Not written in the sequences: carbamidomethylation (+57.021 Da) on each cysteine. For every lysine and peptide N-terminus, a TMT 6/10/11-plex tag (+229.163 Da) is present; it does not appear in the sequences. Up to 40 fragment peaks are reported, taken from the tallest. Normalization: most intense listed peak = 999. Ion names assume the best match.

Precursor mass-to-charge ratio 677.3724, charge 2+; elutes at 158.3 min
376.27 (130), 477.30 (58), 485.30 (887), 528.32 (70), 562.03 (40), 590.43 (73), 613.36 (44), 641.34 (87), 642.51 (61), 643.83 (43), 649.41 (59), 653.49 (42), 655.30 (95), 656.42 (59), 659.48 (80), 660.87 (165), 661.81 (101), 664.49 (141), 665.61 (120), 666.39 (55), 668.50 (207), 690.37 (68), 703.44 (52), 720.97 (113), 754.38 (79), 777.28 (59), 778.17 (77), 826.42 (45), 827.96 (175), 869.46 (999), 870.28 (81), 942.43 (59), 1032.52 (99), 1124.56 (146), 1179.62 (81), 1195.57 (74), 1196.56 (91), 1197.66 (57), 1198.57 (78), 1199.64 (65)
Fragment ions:
485.30: y3 +YFR
826.42: y6 +ILD
528.32: b3 +PSN
641.34: b4 +I
754.38: b5 +L
869.46: b6 +D
1032.52: b7 +Y
1179.62: b8 +F
613.36: a4
668.50: parent-H2O 2+
870.28: b6 isotope
Match: PSNILDYFR (prob. 99%)
Monoisotopic mass: 1352.7291 Da
Mass error: +0.8 ppm
Explained intensity: 52%
Cleavages seen: 6 of 8
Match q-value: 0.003
Observed mass: 1352.730 Da

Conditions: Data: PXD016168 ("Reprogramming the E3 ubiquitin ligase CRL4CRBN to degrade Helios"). Sample species: Homo sapiens. Experimental condition: run type: fraction series; strain: Jurkat; material: cells; health: T-cell acute lymphoblastic leukemia cell line; time: 4 hours; tmt channels: vehicle (DMSO) x3, ALV1 1 µM, ALV2 1 µM; fraction: 3. Proteins were proteolysed with trypsin. Fragment spectra were generated by CID and measured on Orbitrap Fusion Lumos. Fragment m/z values are accurate only to about 0.5.